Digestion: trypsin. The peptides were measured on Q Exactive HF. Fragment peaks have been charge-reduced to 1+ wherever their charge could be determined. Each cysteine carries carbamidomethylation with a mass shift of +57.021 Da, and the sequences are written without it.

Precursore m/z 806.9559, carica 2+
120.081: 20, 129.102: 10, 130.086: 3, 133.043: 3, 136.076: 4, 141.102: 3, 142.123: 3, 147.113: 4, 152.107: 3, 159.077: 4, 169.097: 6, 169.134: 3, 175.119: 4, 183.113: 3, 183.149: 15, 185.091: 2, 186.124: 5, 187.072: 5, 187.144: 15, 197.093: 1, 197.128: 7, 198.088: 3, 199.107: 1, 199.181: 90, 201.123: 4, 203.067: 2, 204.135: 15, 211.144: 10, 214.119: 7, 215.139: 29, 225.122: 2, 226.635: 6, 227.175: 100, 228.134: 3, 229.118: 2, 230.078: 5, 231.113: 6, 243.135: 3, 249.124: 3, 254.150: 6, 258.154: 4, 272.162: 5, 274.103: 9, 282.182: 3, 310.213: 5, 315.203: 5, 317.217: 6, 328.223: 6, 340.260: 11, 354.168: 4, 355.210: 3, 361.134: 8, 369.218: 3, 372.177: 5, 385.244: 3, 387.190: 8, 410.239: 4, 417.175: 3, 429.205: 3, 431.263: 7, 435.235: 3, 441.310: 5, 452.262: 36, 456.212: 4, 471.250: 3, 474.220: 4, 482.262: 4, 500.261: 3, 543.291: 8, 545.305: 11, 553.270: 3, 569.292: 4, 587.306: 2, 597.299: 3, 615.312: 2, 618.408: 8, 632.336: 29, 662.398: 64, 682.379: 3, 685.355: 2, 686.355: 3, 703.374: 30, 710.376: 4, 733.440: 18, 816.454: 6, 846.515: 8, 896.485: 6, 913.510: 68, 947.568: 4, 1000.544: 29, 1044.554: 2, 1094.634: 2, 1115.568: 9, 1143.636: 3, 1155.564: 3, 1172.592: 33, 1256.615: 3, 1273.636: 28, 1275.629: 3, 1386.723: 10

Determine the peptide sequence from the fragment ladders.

Precursor (2+) at m/z 806.9559: neutral mass 1611.897 Da.

y-ion ladder, read starting at the C-terminus, from H2O plus a proton (19.018):
y1 147.113: +128.095 = K
y2 204.135: +57.022 = G
y3 317.217: +113.082 = L/I
y4 431.263: +114.046 = N
y5 545.305: +114.042 = N
y6 632.336: +87.031 = S
y7 703.374: +71.038 = A
y8 816.454: +113.080 = L/I
y9 913.510: +97.056 = P
y10 1000.544: +87.034 = S
y11 1115.568: +115.024 = D
y12 1172.592: +57.024 = G
y13 1273.636: +101.044 = T
y14 1386.723: +113.087 = L/I
Delta (MH+ - last y): 226.18 = a mass that would fit L/I + L/I

b series read N-terminus first; origin at a proton (1.007):
b2 227.175: +226.168 = a mass that would fit L/I + L/I
b3 340.260: +113.085 = L/I
b4 441.310: +101.050 = T

Putting the steps together: [226.168]LTGDSPLASNNLGK. This is not a full sequence. Leu and Ile weigh the same, so both are written L.

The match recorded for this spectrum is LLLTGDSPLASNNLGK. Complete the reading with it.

226.168 = LL (calculated 226.168)
Its calculated mass is 1611.883 Da, and the precursor gives 1611.897.

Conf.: 0.90
Peaks accounted for: 227.175 is b2 | 199.181 is a2 | 913.510 is y9 | 1172.592 is y12 | 703.374 is y7 | 215.139 is LT internal | 632.336 is y6 | 1000.544 is y10 | 1273.636 is y13 | 187.144 is LT-CO internal | 183.149 is PL-CO internal | 204.135 is y2 | 545.305 is y5 | 340.260 is b3 | 1386.723 is y14 | 211.144 is PL internal | 129.102 is y1-H2O | 1115.568 is y11 | 274.103 is TGD internal | 387.190 is LTGD internal | 361.134 is TGDS internal | 197.128 is LT-H2O internal | 431.263 is y4 | 254.150 is LTG-H2O internal | 328.223 is LLT internal | 816.454 is y8 | 896.485 is y9-NH3 | 317.217 is y3 | 186.124 is y2-H2O | 441.310 is b4 | 310.213 is LLT-H2O internal | 272.162 is LTG internal | 159.077 is TG internal | 147.113 is y1 | 682.379 is b7-H2O | 597.299 is PLASNN internal | 228.134 is NL internal | 282.182 is PLA internal | 1256.615 is y13-NH3 | 385.244 is LLTG internal | 1155.564 is y12-NH3 | 130.086 is y1-NH3 | 185.091 is SP internal | 203.067 is DS internal | 615.312 is y6-NH3